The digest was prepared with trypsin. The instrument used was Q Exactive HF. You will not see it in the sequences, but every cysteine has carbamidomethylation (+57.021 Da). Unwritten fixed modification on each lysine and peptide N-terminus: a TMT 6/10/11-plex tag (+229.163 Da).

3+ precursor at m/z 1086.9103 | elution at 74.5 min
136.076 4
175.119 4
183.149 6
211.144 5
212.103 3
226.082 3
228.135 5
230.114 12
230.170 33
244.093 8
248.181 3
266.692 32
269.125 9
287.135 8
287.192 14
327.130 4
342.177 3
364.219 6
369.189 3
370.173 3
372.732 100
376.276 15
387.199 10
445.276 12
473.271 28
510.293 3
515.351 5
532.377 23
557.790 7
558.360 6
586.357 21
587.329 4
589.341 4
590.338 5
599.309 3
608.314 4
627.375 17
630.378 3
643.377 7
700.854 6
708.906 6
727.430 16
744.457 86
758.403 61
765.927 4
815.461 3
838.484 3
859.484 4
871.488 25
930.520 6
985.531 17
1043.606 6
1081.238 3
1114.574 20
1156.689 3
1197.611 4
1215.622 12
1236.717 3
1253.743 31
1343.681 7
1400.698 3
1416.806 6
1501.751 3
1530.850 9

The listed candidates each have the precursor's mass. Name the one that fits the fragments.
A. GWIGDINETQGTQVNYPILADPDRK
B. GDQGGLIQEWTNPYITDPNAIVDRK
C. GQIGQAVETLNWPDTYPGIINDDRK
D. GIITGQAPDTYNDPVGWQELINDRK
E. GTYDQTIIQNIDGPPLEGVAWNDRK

The answer is GWIGDINETQGTQVNYPILADPDRK, option A.

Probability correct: 99%
Fragment annotation: 136.076 is imm(Y) | 183.149 is int(PI-CO) | 211.144 is int(PI) | 212.103 is int(TQ-H2O) | 226.082 is int(NE-H2O) | 228.135 is int(IN) | 230.114 is int(TQ) | 230.170 is tag ion | 244.093 is int(NE) | 266.692 is y2++ | 269.125 is int(TQG-H2O) | 287.135 is int(TQG) | 287.192 is b1 | 342.177 is int(QVN) | 364.219 is y4-NH3++ | 369.189 is int(PDR) | 372.732 is y4++ | 376.276 is y1 | 445.276 is a2 | 473.271 is b2 | 510.293 is int(PILAD) | 515.351 is y2-NH3 | 532.377 is y2 | 558.360 is a3 | 586.357 is b3 | 627.375 is y9++ | 630.378 is y3-NH3 | 643.377 is b4 | 708.906 is y10++ | 727.430 is y4-NH3 | 744.457 is y4 | 758.403 is b5 | 765.927 is y11++ | 815.461 is y12++ | 859.484 is y5 | 871.488 is b6 | 930.520 is y6 | 985.531 is b7 | 1043.606 is y7 | 1081.238 is precursor-NH3+++ | 1114.574 is b8 | 1156.689 is y8 | 1197.611 is b9-H2O | 1215.622 is b9 | 1236.717 is y9-NH3 | 1253.743 is y9 | 1343.681 is b10 | 1400.698 is b11 | 1416.806 is y10 | 1501.751 is b12 | 1530.850 is y11